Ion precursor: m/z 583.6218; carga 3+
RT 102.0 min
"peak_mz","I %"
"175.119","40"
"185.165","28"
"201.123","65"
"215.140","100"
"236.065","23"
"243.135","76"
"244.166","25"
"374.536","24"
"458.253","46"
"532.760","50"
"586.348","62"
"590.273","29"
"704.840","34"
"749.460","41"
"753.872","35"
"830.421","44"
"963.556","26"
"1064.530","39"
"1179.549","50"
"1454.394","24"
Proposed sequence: LEVDLDSFEDKPWR [99%]
Theoretical neutral mass: 1747.8417 Da | Mass error: +1.1 ppm | Cleavages seen: 7 of 13 | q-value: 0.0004 | Taxon: Mus musculus | Measured neutral mass: 1747.844 Da | Termini: one end was not made by the enzyme | Order not fixed by the main ion series: L1-E2, V3-L5, S7-F8, E9-D10, P12-W13
Explained peaks: {"215.14": "a2", "243.14": "b2", "586.35": "y4", "532.76": "y8++", "1179.55": "y9", "458.25": "y3", "830.42": "y6", "175.12": "y1", "1064.53": "y8", "753.87": "y12++", "590.27": "y9++"}

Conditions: In terms of species, the sample is from Mus musculus. Proteolysis: trypsin. Instrument: Orbitrap Exploris 480 (fragmentation by HCD).